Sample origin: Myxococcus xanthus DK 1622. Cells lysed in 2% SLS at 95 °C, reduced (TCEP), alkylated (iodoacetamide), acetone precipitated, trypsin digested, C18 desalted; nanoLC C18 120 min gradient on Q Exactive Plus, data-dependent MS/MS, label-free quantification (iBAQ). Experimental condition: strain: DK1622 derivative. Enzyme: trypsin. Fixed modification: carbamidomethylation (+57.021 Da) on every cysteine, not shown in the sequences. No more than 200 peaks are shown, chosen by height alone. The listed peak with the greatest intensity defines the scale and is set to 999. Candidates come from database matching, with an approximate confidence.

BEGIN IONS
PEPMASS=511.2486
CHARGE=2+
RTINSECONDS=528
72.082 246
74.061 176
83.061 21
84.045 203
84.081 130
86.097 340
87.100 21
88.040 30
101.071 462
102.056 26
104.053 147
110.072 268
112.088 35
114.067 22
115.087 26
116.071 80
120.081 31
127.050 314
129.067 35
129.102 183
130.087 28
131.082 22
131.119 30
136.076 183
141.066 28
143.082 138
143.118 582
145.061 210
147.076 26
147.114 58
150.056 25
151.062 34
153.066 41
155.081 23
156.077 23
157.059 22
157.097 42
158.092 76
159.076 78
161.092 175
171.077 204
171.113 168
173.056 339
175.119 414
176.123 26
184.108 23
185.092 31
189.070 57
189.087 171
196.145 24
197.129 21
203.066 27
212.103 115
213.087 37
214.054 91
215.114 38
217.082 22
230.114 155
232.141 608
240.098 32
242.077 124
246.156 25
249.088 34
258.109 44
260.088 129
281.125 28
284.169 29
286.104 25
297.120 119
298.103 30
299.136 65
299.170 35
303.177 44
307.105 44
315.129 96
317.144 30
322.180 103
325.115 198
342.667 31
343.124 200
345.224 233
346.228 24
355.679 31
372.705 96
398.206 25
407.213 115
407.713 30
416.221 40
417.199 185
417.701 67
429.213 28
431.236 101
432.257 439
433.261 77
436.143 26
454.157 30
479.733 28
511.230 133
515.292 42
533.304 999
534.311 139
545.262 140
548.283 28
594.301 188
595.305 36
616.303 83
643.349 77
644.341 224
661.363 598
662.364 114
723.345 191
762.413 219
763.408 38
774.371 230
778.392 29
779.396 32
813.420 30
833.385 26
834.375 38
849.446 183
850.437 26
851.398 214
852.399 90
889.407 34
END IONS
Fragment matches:
y1	175.119
y2	232.141
y3	345.224
y4	432.257
y5	533.304
y6	661.363
y7	762.413
y8	849.446
b2	173.056
b3	260.088
y1-17	158.092
y2-17	215.114
y5-18	515.292
y6-18	643.349
y6-17	644.341
y6-18^2	322.180
y7-18^2	372.705
y8-18^2	416.221
b3-18	242.077
b4-18	343.124
a2	145.061
int(LG-28)	143.118
int(ST-28)	161.092
int(ST-18)	171.077
int(LG)	171.113
int(ST)	189.087
int(DS)	203.066
int(TQ-18)	212.103
int(TQ)	230.114
int(STQ-18)	299.136
int(STQ)	317.144
immonium T	74.061
immonium Q-17	84.045
immonium L/I	86.097
immonium D	88.040
immonium Q	101.071
immonium R-17	112.088
immonium L/I isotope	87.100
y1 isotope	176.123
y3 isotope	346.228
y4 isotope	433.261
y5 isotope	534.311
y6 isotope	662.364
Call: GDSTQTSLGR (very high)
Elemental formula: C39H68N14O18
Monoisotopic mass: 1020.4836 Da
Backbone bonds with an ion: 8 of 9
Neutral mass: 1020.483 Da
Stretches of unproven order: G1-D2